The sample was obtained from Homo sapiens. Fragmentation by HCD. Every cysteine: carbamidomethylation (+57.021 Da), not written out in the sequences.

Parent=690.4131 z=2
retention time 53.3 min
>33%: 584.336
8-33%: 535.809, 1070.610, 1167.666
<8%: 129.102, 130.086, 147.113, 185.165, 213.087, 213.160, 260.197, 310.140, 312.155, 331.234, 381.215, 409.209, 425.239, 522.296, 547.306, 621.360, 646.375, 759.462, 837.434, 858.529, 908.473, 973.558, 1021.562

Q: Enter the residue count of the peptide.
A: It has 13 residues.

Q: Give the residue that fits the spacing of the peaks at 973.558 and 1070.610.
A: The gap equals 97.052 and corresponds to proline (P), which has a residue mass of 97.053.

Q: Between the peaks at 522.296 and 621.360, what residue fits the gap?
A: Here the gap is 99.064, a match for valine (V) with its residue mass of 99.068.

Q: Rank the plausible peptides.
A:
* VLPPDVLVSEAIK (almost certain)

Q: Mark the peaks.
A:
y1 147.113
y2 260.197
y3 331.234
y5 547.306
y6 646.375
y7 759.462
y8 858.529
y9 973.558
y10 1070.610
y10++ 535.809
y11 1167.666
y11++ 584.336
b2 213.160
b5 522.296
b6 621.360
y1-H2O 129.102
y1-NH3 130.086
a2 185.165
internal PD 213.087
internal PPD 310.140
internal PDV 312.155
internal PPDV 409.209
internal PDVL 425.239

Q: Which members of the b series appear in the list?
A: b2, b5 and b6.

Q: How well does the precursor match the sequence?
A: We calculate m/z 690.4109, so the error is +3.2 ppm.